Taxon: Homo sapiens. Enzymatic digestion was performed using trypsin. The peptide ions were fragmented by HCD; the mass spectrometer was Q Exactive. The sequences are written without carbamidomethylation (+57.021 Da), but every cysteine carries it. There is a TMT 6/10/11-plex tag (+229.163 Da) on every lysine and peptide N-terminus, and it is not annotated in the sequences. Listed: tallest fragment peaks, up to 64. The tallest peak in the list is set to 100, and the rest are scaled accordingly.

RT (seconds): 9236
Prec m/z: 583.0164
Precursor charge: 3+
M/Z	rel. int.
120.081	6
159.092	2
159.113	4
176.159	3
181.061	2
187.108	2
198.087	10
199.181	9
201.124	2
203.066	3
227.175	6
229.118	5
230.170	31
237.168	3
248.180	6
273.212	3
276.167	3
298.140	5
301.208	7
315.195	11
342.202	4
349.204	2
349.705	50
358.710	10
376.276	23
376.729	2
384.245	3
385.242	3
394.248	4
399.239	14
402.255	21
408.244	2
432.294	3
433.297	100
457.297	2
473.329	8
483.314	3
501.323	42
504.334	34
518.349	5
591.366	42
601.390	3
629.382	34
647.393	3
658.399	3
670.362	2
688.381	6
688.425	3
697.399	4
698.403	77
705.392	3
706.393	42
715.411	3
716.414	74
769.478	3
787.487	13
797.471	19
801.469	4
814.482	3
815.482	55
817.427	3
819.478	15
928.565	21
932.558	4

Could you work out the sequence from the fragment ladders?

The 3+ precursor ion, m/z 583.0164, has neutral mass 1746.027 Da.

With water plus a proton (19.018) as the starting point, the y ladder from the C-terminus reads:
y1 376.276: +357.258 = K(+229.16)
y2 433.297: +57.021 = G
y3 504.334: +71.037 = A
y4 591.366: +87.032 = S
y5 706.393: +115.027 = D
y6 819.478: +113.085 = L/I
y7 932.558: +113.080 = L/I
From the last y ion to the whole peptide (MH+): 814.48 = a gap, not read here

b-ion ladder, read starting at the N-terminus, from a single proton (1.007):
b1 301.208: +300.201 = A with the terminal +229.16
b2 402.255: +101.047 = T
b3 501.323: +99.068 = V
b4 629.382: +128.059 = Q
b5 716.414: +87.032 = S
b6 815.482: +99.068 = V
b7 928.565: +113.083 = L/I

The spectrum is assigned to ATVQSVLLDSAGK, calculated mass 1746.029 Da. The masses do not tell L from I, so that choice is not read from the ladders.

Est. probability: 99%
Ion assignments: 376.276 y(1) | 433.297 y(2) | 504.334 y(3) | 591.366 y(4) | 706.393 y(5) | 819.478 y(6) | 932.558 y(7) | 301.208 b(1) | 402.255 b(2) | 501.323 b(3) | 629.382 b(4) | 716.414 b(5) | 815.482 b(6) | 928.565 b(7) | 688.381 y(5)-H2O | 801.469 y(6)-H2O | 715.411 y(12)-NH3++ | 384.245 b(2)-H2O | 483.314 b(3)-H2O | 698.403 b(5)-H2O | 797.471 b(6)-H2O | 273.212 a(1) | 473.329 a(3) | 601.390 a(4) | 787.487 a(6) | 159.113 internal SV-CO | 187.108 internal SV | 199.181 internal LL-CO | 201.124 internal TV | 203.066 internal DS | 227.175 internal LL | 229.118 internal LD | 342.202 internal LLD | 230.170 tag ion